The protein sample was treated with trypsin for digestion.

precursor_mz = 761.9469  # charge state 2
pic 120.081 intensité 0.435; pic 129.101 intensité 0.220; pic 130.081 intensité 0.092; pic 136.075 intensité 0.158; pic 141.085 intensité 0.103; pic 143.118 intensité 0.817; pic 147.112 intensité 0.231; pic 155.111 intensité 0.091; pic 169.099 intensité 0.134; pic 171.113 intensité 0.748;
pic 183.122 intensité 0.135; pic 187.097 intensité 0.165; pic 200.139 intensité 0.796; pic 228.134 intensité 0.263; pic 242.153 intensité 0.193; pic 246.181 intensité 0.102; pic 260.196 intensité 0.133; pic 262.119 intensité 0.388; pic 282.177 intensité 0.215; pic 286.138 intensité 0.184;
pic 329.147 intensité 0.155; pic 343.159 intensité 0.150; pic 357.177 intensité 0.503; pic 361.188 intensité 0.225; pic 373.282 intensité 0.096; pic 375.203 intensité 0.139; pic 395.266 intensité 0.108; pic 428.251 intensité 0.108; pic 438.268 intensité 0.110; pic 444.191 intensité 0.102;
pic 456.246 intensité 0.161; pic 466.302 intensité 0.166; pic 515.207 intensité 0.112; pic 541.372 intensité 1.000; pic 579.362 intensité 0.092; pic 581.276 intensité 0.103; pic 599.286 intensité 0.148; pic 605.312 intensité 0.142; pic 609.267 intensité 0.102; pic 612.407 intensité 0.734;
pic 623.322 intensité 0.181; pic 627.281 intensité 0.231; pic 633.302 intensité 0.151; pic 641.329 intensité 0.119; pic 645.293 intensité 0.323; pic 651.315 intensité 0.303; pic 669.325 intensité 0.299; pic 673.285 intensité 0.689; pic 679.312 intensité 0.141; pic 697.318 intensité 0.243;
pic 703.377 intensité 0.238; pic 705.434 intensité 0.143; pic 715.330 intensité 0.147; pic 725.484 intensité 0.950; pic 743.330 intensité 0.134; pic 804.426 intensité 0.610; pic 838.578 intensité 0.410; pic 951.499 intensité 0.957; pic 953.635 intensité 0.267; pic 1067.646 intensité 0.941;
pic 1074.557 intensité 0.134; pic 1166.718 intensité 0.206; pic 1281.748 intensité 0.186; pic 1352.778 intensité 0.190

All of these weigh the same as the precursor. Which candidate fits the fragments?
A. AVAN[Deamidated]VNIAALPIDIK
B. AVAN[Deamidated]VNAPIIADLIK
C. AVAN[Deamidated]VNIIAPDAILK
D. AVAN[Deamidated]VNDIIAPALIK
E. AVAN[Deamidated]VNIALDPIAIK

Result: D, AVAN[Deamidated]VNDIIAPALIK.

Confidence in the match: confident, 99%
Interpreted peaks: 129.101 -> y1-H2O+ | 143.118 -> a2+ | 147.112 -> y1+ | 169.099 -> int AP | 171.113 -> b2+ | 242.153 -> b3+ | 260.196 -> y2+ | 286.138 -> int VAN[Deamidated] | 329.147 -> int N[Deamidated]VN | 343.159 -> int NDI | 357.177 -> b4+ | 373.282 -> y3+ | 395.266 -> int IIAP | 428.251 -> a5+ | 456.246 -> b5+ | 541.372 -> y5+ | 612.407 -> y6+ | 725.484 -> y7+ | 838.578 -> y8+ | 1067.646 -> y10+ | 1166.718 -> y11+ | 1281.748 -> y12+ | 1352.778 -> y13+